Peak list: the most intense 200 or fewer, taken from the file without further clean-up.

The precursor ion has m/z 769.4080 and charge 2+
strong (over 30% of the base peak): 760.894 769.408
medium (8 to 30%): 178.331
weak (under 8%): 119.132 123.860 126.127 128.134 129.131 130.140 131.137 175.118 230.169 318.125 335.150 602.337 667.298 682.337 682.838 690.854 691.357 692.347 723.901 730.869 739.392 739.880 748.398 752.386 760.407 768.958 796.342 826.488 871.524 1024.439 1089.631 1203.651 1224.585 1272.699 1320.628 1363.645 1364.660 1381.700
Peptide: RK[TMT6plex]VEEAFNC[Carbamidomethyl]R
Confidence: confident
Modified residues: a TMT 6/10/11-plex tag on K2 and carbamidomethylation on C9; Organism: Homo sapiens; Precursor neutral mass: 1536.801 Da
Annotated peaks: [(175.118, "y1 +R"), (335.150, "y2 +C[Carbamidomethyl]"), (667.298, "y5 +AFN"), (796.342, "y6 +E"), (1024.439, "y8 +VE"), (1381.700, "y9 +K[TMT6plex]"), (691.357, "y9(2+)"), (871.524, "b5"), (1089.631, "b7 +AF"), (1203.651, "b8 +N"), (602.337, "b8(2+)"), (318.125, "y2-17"), (760.407, "prec-18(2+)"), (760.894, "prec-17(2+)"), (769.408, "prec(2+)"), (230.169, "whole tag"), (126.127, "reporter"), (128.134, "reporter"), (129.131, "reporter"), (130.140, "reporter"), (131.137, "reporter")]

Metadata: Origin (species): Homo sapiens. Sample details: material: cultured cells. Digestion: trypsin. Spectra were recorded on Orbitrap Fusion Lumos using HCD fragmentation.